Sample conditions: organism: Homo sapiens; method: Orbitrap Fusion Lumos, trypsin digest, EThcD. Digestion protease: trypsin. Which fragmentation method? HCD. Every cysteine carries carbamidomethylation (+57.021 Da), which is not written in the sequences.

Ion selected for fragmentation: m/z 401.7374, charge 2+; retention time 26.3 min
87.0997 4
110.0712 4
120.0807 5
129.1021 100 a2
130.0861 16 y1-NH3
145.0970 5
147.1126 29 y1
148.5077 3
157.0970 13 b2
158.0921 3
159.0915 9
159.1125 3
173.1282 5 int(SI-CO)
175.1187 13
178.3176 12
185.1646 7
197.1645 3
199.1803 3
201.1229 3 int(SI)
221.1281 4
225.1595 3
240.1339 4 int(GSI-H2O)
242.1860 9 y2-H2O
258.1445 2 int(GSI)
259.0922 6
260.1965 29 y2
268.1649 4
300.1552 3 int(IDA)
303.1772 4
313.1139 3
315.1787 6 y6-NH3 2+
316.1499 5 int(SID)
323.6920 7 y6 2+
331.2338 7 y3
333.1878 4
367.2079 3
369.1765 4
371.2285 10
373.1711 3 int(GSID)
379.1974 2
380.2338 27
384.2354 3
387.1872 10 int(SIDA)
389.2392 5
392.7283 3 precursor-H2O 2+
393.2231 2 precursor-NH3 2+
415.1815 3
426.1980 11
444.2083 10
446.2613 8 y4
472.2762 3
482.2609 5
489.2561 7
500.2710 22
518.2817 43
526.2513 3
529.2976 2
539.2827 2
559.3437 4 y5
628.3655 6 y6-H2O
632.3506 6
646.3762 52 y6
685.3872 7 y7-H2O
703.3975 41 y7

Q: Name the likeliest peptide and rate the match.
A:
* VGSIDAIK	firm, 99%

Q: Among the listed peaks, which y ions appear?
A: y1, y2, y3, y4, y5, y6 and y7.

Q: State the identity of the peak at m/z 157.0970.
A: The identity of the m/z 157.0970 peak is b2: the first 2 residues (VG), charge 1+.

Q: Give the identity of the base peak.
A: Assignment for m/z 129.1021: a2, i.e. the first 2 residues (VG), charge 1+, minus CO.